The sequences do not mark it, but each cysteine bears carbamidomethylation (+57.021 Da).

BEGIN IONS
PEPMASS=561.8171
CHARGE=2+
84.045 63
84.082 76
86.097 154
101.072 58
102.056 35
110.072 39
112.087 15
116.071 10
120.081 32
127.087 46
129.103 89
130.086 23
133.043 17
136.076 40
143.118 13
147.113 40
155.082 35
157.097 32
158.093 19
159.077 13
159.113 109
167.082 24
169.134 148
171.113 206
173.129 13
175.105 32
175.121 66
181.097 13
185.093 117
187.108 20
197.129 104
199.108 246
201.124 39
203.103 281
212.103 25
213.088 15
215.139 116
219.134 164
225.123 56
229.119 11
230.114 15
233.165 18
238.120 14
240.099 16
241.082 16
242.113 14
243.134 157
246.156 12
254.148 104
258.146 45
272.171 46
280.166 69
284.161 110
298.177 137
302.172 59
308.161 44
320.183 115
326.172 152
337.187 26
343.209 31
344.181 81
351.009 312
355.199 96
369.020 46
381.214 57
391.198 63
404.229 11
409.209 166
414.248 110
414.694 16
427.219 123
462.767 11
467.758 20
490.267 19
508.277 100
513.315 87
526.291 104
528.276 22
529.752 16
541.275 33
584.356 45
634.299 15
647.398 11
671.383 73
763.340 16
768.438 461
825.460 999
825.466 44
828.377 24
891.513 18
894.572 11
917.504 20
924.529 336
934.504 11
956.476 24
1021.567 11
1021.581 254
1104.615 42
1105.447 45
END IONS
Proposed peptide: TPVGPSAVAAPR
Certainty: 99%
PTMs: none | Molecular formula: C49H83N15O15 | Calculated mass: 1121.6193 Da | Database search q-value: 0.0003 | Order not fixed by the main ion series: none
What each peak is: 825.460 y9; 768.438 y8; 924.529 y10; 1021.581 y11; 199.108 b2; 171.113 a2; 169.134 internal PV-CO; 298.177 b3; 185.093 internal PS; 414.248 y4; 197.129 internal PV; 254.148 internal PVG; 355.199 b4; 129.103 internal VG-CO; 513.315 y5; 671.383 y7; 280.166 b3-H2O; 175.121 y1; 272.171 y2; 127.087 internal GP-CO; 584.356 y6; 258.146 internal SAV; 155.082 internal GP; 157.097 internal VG; 343.209 y3; 337.187 b4-H2O; 167.082 internal PS-H2O; 158.093 y1-NH3; 112.087 immonium R-NH3; 242.113 internal GPS; 181.097 b2-H2O; 159.077 internal SA; 462.767 y10(2+); 404.229 y9-H2O(2+)

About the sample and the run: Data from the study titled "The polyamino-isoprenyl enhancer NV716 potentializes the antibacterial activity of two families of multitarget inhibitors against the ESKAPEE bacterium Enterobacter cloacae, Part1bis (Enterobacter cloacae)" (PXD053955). The sample originates from Enterobacter cloacae. Recorded for this sample: strain: ATCC 23355; material: cell lysate; extract: streptavidin enrichment of click-labelled proteins. The digest was prepared with trypsin. The instrument was Q Exactive Plus. Fragments with a clear isotope pattern were recalculated as singly charged ions.